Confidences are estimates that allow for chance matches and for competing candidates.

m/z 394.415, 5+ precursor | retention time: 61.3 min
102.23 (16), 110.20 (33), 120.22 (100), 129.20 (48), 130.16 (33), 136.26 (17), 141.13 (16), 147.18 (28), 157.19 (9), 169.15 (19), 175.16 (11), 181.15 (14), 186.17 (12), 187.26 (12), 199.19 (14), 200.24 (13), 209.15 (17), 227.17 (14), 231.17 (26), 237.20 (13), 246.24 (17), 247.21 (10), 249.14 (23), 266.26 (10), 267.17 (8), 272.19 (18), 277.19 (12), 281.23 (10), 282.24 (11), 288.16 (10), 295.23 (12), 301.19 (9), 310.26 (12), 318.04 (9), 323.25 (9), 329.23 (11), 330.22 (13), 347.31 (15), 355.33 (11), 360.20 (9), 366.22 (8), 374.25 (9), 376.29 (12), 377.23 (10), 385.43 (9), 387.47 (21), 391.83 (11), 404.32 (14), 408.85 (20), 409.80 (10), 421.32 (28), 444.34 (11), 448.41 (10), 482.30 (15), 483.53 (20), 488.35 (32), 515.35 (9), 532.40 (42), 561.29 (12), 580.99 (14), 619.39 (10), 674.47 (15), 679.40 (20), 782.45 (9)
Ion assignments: {"H immonium": 110.20, "F immonium": 120.22, "y1-H2O": 129.20, "Y immonium": 136.26, "y1": 147.18, "y2": 246.24, "b3-H2O": 329.23, "b3-NH3": 330.22, "b3": 347.31, "b4": 404.32, "y4": 482.30, "b5-NH3": 515.35, "y9^2 or b5": 532.40, "y10^2": 580.99, "y5": 619.39, "b6": 679.40, "y6": 782.45}
Candidate peptides:
  KAFGQFEPPALYHHVVK (very strong, 99%)
Elemental formula: C95H138N24O22
Monoisotopic mass: 1967.0418 Da
Explained intensity: 39%
Bond coverage: 9 of 16
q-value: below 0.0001
Neutral mass: 1967.039 Da

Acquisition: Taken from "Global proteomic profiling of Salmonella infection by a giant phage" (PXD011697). Species of origin: Salmonella phage SPN3US. Conditions of this sample: material: cells; medium: M9CA medium with glucose. The proteins had been digested by trypsin. The peptides were measured on Orbitrap Fusion Lumos. Fragment tolerance: 0.5 m/z.